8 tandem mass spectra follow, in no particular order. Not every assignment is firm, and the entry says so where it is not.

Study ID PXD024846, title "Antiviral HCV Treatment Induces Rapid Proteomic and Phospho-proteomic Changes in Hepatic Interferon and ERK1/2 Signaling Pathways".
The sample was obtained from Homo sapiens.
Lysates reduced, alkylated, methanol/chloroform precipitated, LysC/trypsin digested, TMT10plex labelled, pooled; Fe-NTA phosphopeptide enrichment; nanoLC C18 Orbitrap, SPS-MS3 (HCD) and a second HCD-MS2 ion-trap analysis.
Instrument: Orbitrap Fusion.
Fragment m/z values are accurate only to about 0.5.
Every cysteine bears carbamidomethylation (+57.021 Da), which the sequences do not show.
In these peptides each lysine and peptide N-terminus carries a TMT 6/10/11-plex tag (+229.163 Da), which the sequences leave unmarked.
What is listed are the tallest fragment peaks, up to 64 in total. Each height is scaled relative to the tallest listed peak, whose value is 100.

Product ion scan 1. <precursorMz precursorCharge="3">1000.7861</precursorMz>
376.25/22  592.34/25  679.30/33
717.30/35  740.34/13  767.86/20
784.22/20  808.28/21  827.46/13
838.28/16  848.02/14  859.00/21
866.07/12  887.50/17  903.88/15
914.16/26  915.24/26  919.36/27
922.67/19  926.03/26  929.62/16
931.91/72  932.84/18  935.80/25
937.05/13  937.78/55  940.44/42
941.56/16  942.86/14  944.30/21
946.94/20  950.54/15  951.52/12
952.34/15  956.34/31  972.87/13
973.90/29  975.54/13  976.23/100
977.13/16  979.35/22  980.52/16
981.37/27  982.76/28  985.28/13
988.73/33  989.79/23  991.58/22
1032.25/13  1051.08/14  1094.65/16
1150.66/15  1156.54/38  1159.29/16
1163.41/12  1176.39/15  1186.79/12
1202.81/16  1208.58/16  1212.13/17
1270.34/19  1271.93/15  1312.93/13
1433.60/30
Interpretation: VNPVTSLSENYTCS(+79.97)DSEESSEK
ID confidence: uncertain
Competing matches: VNPVTSLSENYTCSDS(+79.97)EESSEK, uncertain
Protein's organism: Homo sapiens
Fragment matches for the first candidate:
376.25/22 [y1]  592.34/25 [y3]  679.30/33 [y4]
717.30/35 [b11^2]  740.34/13 [b5]  767.86/20 [b12^2]
784.22/20 [y11^2]  808.28/21 [y5]  827.46/13 [b6]
838.28/16 [unassigned]  848.02/14 [b13^2]  859.00/21 [unassigned]
866.07/12 [y12^2]  887.50/17 [unassigned]  903.88/15 [unassigned]
914.16/26 [unassigned]  915.24/26 [unassigned]  919.36/27 [y6-18]
922.67/19 [unassigned]  926.03/26 [unassigned]  929.62/16 [unassigned]
931.91/72 [b14^2]  932.84/18 [unassigned]  935.80/25 [unassigned]
937.05/13 [unassigned]  937.78/55 [unassigned]  940.44/42 [b7]
941.56/16 [b7+i]  942.86/14 [unassigned]  944.30/21 [unassigned]
946.94/20 [unassigned]  950.54/15 [unassigned]  951.52/12 [unassigned]
952.34/15 [unassigned]  956.34/31 [unassigned]  972.87/13 [unassigned]
973.90/29 [unassigned]  975.54/13 [unassigned]  976.23/100 [unassigned]
977.13/16 [unassigned]  979.35/22 [unassigned]  980.52/16 [unassigned]
981.37/27 [unassigned]  982.76/28 [unassigned]  985.28/13 [unassigned]
988.73/33 [b15^2]  989.79/23 [unassigned]  991.58/22 [unassigned]
1032.25/13 [b16^2]  1051.08/14 [unassigned]  1094.65/16 [unassigned]
1150.66/15 [unassigned]  1156.54/38 [b9]  1159.29/16 [unassigned]
1163.41/12 [unassigned]  1176.39/15 [unassigned]  1186.79/12 [unassigned]
1202.81/16 [unassigned]  1208.58/16 [y9-98]  1212.13/17 [unassigned]
1270.34/19 [unassigned]  1271.93/15 [unassigned]  1312.93/13 [b21^2]
1433.60/30 [b11]

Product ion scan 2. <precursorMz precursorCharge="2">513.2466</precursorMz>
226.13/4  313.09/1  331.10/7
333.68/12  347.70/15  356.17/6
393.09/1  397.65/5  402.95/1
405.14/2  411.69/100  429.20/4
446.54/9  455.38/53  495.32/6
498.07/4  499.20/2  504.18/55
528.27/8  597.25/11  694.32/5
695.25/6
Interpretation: AQVS(+79.97)PQS
ID confidence: secure
Calculated monoisotopic mass: 1024.4793 Da
Precursor mass error: -0.7 ppm
Cleavages seen: 3 of 6
Protein's organism: Homo sapiens
Fragment matches:
226.13/4 [unassigned]  313.09/1 [y3-18]  331.10/7 [y3]
333.68/12 [unassigned]  347.70/15 [unassigned]  356.17/6 [unassigned]
393.09/1 [unassigned]  397.65/5 [unassigned]  402.95/1 [unassigned]
405.14/2 [unassigned]  411.69/100 [b6-98^2]  429.20/4 [b2]
446.54/9 [unassigned]  455.38/53 [unassigned]  495.32/6 [unassigned]
498.07/4 [y4]  499.20/2 [y5-98]  504.18/55 [precursor-18^2]
528.27/8 [b3]  597.25/11 [b4-98 or y5]  694.32/5 [b5-98]
695.25/6 [b4]

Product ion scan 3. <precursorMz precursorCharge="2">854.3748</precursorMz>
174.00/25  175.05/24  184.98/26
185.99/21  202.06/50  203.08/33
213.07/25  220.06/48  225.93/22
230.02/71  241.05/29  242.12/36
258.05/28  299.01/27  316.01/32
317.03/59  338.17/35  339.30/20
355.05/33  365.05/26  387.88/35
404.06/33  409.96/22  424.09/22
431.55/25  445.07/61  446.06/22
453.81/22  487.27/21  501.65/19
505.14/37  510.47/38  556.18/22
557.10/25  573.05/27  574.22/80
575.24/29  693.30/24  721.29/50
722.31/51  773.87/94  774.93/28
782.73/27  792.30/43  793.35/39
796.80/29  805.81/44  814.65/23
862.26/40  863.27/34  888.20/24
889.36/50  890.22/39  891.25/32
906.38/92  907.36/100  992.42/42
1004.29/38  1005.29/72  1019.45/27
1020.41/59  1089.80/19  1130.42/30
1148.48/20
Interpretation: SSTS(+79.97)FANIQENSN
ID confidence: favoured
Competing matches: SS(+79.97)TSFANIQENSN, outside chance; SST(+79.97)SFANIQENSN, outside chance
Protein's organism: Homo sapiens
Fragment matches for the first candidate:
174.00/25 [unassigned]  175.05/24 [unassigned]  184.98/26 [unassigned]
185.99/21 [unassigned]  202.06/50 [unassigned]  203.08/33 [unassigned]
213.07/25 [unassigned]  220.06/48 [y2]  225.93/22 [unassigned]
230.02/71 [unassigned]  241.05/29 [unassigned]  242.12/36 [unassigned]
258.05/28 [unassigned]  299.01/27 [unassigned]  316.01/32 [unassigned]
317.03/59 [b1]  338.17/35 [unassigned]  339.30/20 [unassigned]
355.05/33 [unassigned]  365.05/26 [unassigned]  387.88/35 [unassigned]
404.06/33 [b2]  409.96/22 [unassigned]  424.09/22 [unassigned]
431.55/25 [unassigned]  445.07/61 [unassigned]  446.06/22 [unassigned]
453.81/22 [unassigned]  487.27/21 [b3-18]  501.65/19 [unassigned]
505.14/37 [b3]  510.47/38 [unassigned]  556.18/22 [unassigned]
557.10/25 [unassigned]  573.05/27 [y5-18]  574.22/80 [b4-98]
575.24/29 [b4-98+i]  693.30/24 [unassigned]  721.29/50 [b5-98]
722.31/51 [unassigned]  773.87/94 [unassigned]  774.93/28 [unassigned]
782.73/27 [unassigned]  792.30/43 [b6-98]  793.35/39 [unassigned]
796.80/29 [unassigned]  805.81/44 [precursor-98^2]  814.65/23 [unassigned]
862.26/40 [unassigned]  863.27/34 [unassigned]  888.20/24 [unassigned]
889.36/50 [y8]  890.22/39 [unassigned]  891.25/32 [unassigned]
906.38/92 [b7-98]  907.36/100 [unassigned]  992.42/42 [unassigned]
1004.29/38 [b7]  1005.29/72 [unassigned]  1019.45/27 [b8-98]
1020.41/59 [unassigned]  1089.80/19 [unassigned]  1130.42/30 [unassigned]
1148.48/20 [unassigned]

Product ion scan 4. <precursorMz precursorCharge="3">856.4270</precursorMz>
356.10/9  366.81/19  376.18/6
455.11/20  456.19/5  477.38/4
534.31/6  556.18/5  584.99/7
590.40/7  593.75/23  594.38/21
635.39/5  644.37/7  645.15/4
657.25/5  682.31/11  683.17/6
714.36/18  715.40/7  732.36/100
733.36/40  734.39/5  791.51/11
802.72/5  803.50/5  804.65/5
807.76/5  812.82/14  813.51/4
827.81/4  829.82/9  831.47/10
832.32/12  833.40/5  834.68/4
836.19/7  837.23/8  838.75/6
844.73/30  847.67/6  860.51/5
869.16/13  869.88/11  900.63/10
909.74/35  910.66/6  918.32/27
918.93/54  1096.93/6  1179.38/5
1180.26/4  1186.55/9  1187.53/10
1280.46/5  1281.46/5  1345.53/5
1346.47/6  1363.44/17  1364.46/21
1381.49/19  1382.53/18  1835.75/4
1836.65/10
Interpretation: SFSLSS(+79.97)NFTTPEEVPTGTK
ID confidence: uncertain
Competing matches: SFS(+79.97)LSSNFTTPEEVPTGTK, outside chance; SFSLS(+79.97)SNFTTPEEVPTGTK, outside chance; S(+79.97)FSLSSNFTTPEEVPTGTK, outside chance
Protein's organism: Homo sapiens
Fragment matches for the first candidate:
356.10/9 [unassigned]  366.81/19 [y5^2]  376.18/6 [y1]
455.11/20 [unassigned]  456.19/5 [unassigned]  477.38/4 [y2]
534.31/6 [y3]  556.18/5 [unassigned]  584.99/7 [y9-18^2]
590.40/7 [unassigned]  593.75/23 [y9^2]  594.38/21 [unassigned]
635.39/5 [y4]  644.37/7 [y10^2]  645.15/4 [unassigned]
657.25/5 [unassigned]  682.31/11 [b10-18^2]  683.17/6 [unassigned]
714.36/18 [y5-18]  715.40/7 [unassigned]  732.36/100 [y5]
733.36/40 [y5+i]  734.39/5 [unassigned]  791.51/11 [unassigned]
802.72/5 [unassigned]  803.50/5 [unassigned]  804.65/5 [unassigned]
807.76/5 [unassigned]  812.82/14 [unassigned]  813.51/4 [y6-18]
827.81/4 [unassigned]  829.82/9 [unassigned]  831.47/10 [y6]
832.32/12 [unassigned]  833.40/5 [unassigned]  834.68/4 [unassigned]
836.19/7 [unassigned]  837.23/8 [unassigned]  838.75/6 [unassigned]
844.73/30 [unassigned]  847.67/6 [unassigned]  860.51/5 [unassigned]
869.16/13 [unassigned]  869.88/11 [b14-98^2]  900.63/10 [unassigned]
909.74/35 [b14-18^2]  910.66/6 [unassigned]  918.32/27 [b6 or b14^2]
918.93/54 [unassigned]  1096.93/6 [unassigned]  1179.38/5 [b8]
1180.26/4 [b8+i]  1186.55/9 [y9]  1187.53/10 [unassigned]
1280.46/5 [b9]  1281.46/5 [b9+i]  1345.53/5 [unassigned]
1346.47/6 [unassigned]  1363.44/17 [b10-18]  1364.46/21 [b10-17]
1381.49/19 [b10]  1382.53/18 [b10+i]  1835.75/4 [b14]
1836.65/10 [unassigned]

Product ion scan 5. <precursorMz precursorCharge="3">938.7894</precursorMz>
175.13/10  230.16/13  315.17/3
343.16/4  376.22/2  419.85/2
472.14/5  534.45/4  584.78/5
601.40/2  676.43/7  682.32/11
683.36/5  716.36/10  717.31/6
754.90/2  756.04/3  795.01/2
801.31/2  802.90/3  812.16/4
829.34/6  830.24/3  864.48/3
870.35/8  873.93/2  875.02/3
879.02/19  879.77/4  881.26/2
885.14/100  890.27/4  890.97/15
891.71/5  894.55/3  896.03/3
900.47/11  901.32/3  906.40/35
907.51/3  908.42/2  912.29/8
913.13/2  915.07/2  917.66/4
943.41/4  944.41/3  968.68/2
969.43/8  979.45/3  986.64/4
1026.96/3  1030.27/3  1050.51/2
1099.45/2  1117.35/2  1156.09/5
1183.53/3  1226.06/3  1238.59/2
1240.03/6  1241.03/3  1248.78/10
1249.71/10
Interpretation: LEEDINSSM(+15.99)TNS(+79.97)TAASRPPVTLR
ID confidence: uncertain
Competing matches: LEEDINSS(+79.97)M(+15.99)TNSTAASRPPVTLR, outside chance; LEEDINSSM(+15.99)T(+79.97)NSTAASRPPVTLR, outside chance; LEEDINSSM(+15.99)TNST(+79.97)AASRPPVTLR, outside chance
Protein's organism: Homo sapiens
Fragment matches for the first candidate:
175.13/10 [y1]  230.16/13 [unassigned]  315.17/3 [a1]
343.16/4 [b1]  376.22/2 [unassigned]  419.85/2 [unassigned]
472.14/5 [b2]  534.45/4 [unassigned]  584.78/5 [y11^2]
601.40/2 [b3]  676.43/7 [y13-98^2]  682.32/11 [y6]
683.36/5 [y6+i]  716.36/10 [b4]  717.31/6 [b4+i]
754.90/2 [unassigned]  756.04/3 [unassigned]  795.01/2 [unassigned]
801.31/2 [unassigned]  802.90/3 [unassigned]  812.16/4 [unassigned]
829.34/6 [b5]  830.24/3 [b5+i]  864.48/3 [unassigned]
870.35/8 [unassigned]  873.93/2 [unassigned]  875.02/3 [unassigned]
879.02/19 [unassigned]  879.77/4 [unassigned]  881.26/2 [unassigned]
885.14/100 [unassigned]  890.27/4 [unassigned]  890.97/15 [unassigned]
891.71/5 [unassigned]  894.55/3 [unassigned]  896.03/3 [unassigned]
900.47/11 [unassigned]  901.32/3 [unassigned]  906.40/35 [precursor-98^3]
907.51/3 [unassigned]  908.42/2 [unassigned]  912.29/8 [unassigned]
913.13/2 [unassigned]  915.07/2 [unassigned]  917.66/4 [unassigned]
943.41/4 [b6]  944.41/3 [unassigned]  968.68/2 [unassigned]
969.43/8 [unassigned]  979.45/3 [y9-17]  986.64/4 [unassigned]
1026.96/3 [unassigned]  1030.27/3 [unassigned]  1050.51/2 [unassigned]
1099.45/2 [unassigned]  1117.35/2 [b8]  1156.09/5 [unassigned]
1183.53/3 [unassigned]  1226.06/3 [unassigned]  1238.59/2 [unassigned]
1240.03/6 [unassigned]  1241.03/3 [unassigned]  1248.78/10 [unassigned]
1249.71/10 [unassigned]

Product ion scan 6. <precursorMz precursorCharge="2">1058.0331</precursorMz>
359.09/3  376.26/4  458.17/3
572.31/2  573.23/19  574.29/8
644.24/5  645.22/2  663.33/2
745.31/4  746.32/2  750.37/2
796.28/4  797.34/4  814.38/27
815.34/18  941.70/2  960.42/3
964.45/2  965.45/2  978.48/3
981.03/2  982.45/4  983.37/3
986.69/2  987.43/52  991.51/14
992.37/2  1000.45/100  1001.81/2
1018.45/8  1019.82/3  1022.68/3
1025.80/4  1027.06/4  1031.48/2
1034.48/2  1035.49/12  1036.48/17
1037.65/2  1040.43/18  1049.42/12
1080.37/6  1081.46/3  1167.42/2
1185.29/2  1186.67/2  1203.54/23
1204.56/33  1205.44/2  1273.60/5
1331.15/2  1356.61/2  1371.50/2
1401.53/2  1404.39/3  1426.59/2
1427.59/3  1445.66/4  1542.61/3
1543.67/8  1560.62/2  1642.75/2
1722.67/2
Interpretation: EVDATS(+79.97)PAPSTSSTVK
ID confidence: favoured
Competing matches: EVDATSPAPS(+79.97)TSSTVK, outside chance
Protein's organism: Homo sapiens
Fragment matches for the first candidate:
359.09/3 [b1]  376.26/4 [y1]  458.17/3 [b2]
572.31/2 [unassigned]  573.23/19 [b3]  574.29/8 [b3+i]
644.24/5 [b4]  645.22/2 [b4+i]  663.33/2 [y4]
745.31/4 [b5]  746.32/2 [b5+i]  750.37/2 [y5]
796.28/4 [unassigned]  797.34/4 [unassigned]  814.38/27 [b6-98]
815.34/18 [b6-98+i]  941.70/2 [unassigned]  960.42/3 [unassigned]
964.45/2 [unassigned]  965.45/2 [unassigned]  978.48/3 [unassigned]
981.03/2 [unassigned]  982.45/4 [b8-98]  983.37/3 [unassigned]
986.69/2 [unassigned]  987.43/52 [unassigned]  991.51/14 [b7-18]
992.37/2 [unassigned]  1000.45/100 [unassigned]  1001.81/2 [unassigned]
1018.45/8 [y8-17]  1019.82/3 [unassigned]  1022.68/3 [unassigned]
1025.80/4 [unassigned]  1027.06/4 [unassigned]  1031.48/2 [unassigned]
1034.48/2 [unassigned]  1035.49/12 [y8]  1036.48/17 [unassigned]
1037.65/2 [unassigned]  1040.43/18 [unassigned]  1049.42/12 [unassigned]
1080.37/6 [b8]  1081.46/3 [b8+i]  1167.42/2 [unassigned]
1185.29/2 [unassigned]  1186.67/2 [unassigned]  1203.54/23 [y10]
1204.56/33 [unassigned]  1205.44/2 [unassigned]  1273.60/5 [unassigned]
1331.15/2 [unassigned]  1356.61/2 [unassigned]  1371.50/2 [unassigned]
1401.53/2 [unassigned]  1404.39/3 [unassigned]  1426.59/2 [unassigned]
1427.59/3 [unassigned]  1445.66/4 [unassigned]  1542.61/3 [unassigned]
1543.67/8 [unassigned]  1560.62/2 [unassigned]  1642.75/2 [unassigned]
1722.67/2 [unassigned]

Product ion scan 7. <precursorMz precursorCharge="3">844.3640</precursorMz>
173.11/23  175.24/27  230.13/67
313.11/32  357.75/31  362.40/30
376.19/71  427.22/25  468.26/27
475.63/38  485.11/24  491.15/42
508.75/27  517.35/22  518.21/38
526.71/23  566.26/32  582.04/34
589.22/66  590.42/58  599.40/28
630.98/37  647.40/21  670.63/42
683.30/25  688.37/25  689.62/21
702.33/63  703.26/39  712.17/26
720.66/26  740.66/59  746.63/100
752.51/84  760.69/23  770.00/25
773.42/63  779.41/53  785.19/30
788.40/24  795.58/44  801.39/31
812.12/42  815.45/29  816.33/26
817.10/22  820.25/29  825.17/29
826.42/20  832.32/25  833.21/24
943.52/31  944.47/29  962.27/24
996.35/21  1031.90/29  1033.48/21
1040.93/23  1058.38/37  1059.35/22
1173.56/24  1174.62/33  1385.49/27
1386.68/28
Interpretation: S(+79.97)RTS(+79.97)VQT(+79.97)EDDQLIAGQSAR
ID confidence: uncertain
Competing matches: SRT(+79.97)S(+79.97)VQT(+79.97)EDDQLIAGQSAR, outside chance; S(+79.97)RT(+79.97)SVQT(+79.97)EDDQLIAGQSAR, outside chance
Fragment matches for the first candidate:
173.11/23 [unassigned]  175.24/27 [unassigned]  230.13/67 [unassigned]
313.11/32 [unassigned]  357.75/31 [unassigned]  362.40/30 [b4-98^2]
376.19/71 [unassigned]  427.22/25 [unassigned]  468.26/27 [unassigned]
475.63/38 [b6-98^2]  485.11/24 [unassigned]  491.15/42 [unassigned]
508.75/27 [unassigned]  517.35/22 [unassigned]  518.21/38 [y5]
526.71/23 [unassigned]  566.26/32 [b7-98^2]  582.04/34 [unassigned]
589.22/66 [y6]  590.42/58 [unassigned]  599.40/28 [unassigned]
630.98/37 [b8-98^2]  647.40/21 [unassigned]  670.63/42 [unassigned]
683.30/25 [unassigned]  688.37/25 [b9-98^2]  689.62/21 [unassigned]
702.33/63 [y7]  703.26/39 [unassigned]  712.17/26 [unassigned]
720.66/26 [unassigned]  740.66/59 [unassigned]  746.63/100 [unassigned]
752.51/84 [unassigned]  760.69/23 [unassigned]  770.00/25 [unassigned]
773.42/63 [unassigned]  779.41/53 [unassigned]  785.19/30 [unassigned]
788.40/24 [unassigned]  795.58/44 [unassigned]  801.39/31 [unassigned]
812.12/42 [precursor-98^3]  815.45/29 [y8]  816.33/26 [unassigned]
817.10/22 [unassigned]  820.25/29 [unassigned]  825.17/29 [unassigned]
826.42/20 [unassigned]  832.32/25 [unassigned]  833.21/24 [unassigned]
943.52/31 [y9]  944.47/29 [unassigned]  962.27/24 [unassigned]
996.35/21 [unassigned]  1031.90/29 [unassigned]  1033.48/21 [unassigned]
1040.93/23 [unassigned]  1058.38/37 [y10]  1059.35/22 [y10+i]
1173.56/24 [y11]  1174.62/33 [unassigned]  1385.49/27 [unassigned]
1386.68/28 [unassigned]

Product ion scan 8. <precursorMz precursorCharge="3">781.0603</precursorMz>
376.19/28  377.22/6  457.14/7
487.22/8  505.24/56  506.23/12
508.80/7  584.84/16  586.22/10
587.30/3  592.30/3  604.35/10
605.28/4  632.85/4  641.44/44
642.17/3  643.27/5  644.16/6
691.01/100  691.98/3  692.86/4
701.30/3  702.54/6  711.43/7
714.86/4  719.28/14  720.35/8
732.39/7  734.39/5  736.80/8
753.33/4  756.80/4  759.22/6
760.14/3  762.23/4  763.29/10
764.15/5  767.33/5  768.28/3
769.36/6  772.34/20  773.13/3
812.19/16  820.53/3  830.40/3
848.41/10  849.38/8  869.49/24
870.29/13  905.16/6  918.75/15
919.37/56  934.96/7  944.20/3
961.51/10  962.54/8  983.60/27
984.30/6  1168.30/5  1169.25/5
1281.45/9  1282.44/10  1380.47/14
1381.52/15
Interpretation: NQS(+79.97)QSQDALVLEDVEK
ID confidence: favoured
Competing matches: NQSQS(+79.97)QDALVLEDVEK, outside chance
Protein's organism: Homo sapiens
Fragment matches for the first candidate:
376.19/28 [y1]  377.22/6 [y1+i]  457.14/7 [unassigned]
487.22/8 [y2-18]  505.24/56 [y2]  506.23/12 [y2+i]
508.80/7 [unassigned]  584.84/16 [b8^2]  586.22/10 [y3-18]
587.30/3 [unassigned]  592.30/3 [b9-98^2]  604.35/10 [y3]
605.28/4 [y3+i]  632.85/4 [unassigned]  641.44/44 [b9^2]
642.17/3 [unassigned]  643.27/5 [unassigned]  644.16/6 [unassigned]
691.01/100 [b10^2]  691.98/3 [unassigned]  692.86/4 [unassigned]
701.30/3 [y4-18]  702.54/6 [unassigned]  711.43/7 [unassigned]
714.86/4 [unassigned]  719.28/14 [y4]  720.35/8 [y4+i]
732.39/7 [unassigned]  734.39/5 [unassigned]  736.80/8 [unassigned]
753.33/4 [unassigned]  756.80/4 [unassigned]  759.22/6 [unassigned]
760.14/3 [unassigned]  762.23/4 [unassigned]  763.29/10 [b12-98^2]
764.15/5 [unassigned]  767.33/5 [b4]  768.28/3 [unassigned]
769.36/6 [unassigned]  772.34/20 [unassigned]  773.13/3 [unassigned]
812.19/16 [b12^2]  820.53/3 [b13-98^2]  830.40/3 [y5-18]
848.41/10 [y5]  849.38/8 [unassigned]  869.49/24 [b13^2]
870.29/13 [unassigned]  905.16/6 [unassigned]  918.75/15 [unassigned]
919.37/56 [b14^2]  934.96/7 [unassigned]  944.20/3 [unassigned]
961.51/10 [y6]  962.54/8 [y6+i]  983.60/27 [b15^2]
984.30/6 [unassigned]  1168.30/5 [b8]  1169.25/5 [unassigned]
1281.45/9 [b9]  1282.44/10 [unassigned]  1380.47/14 [b10]
1381.52/15 [b10+i]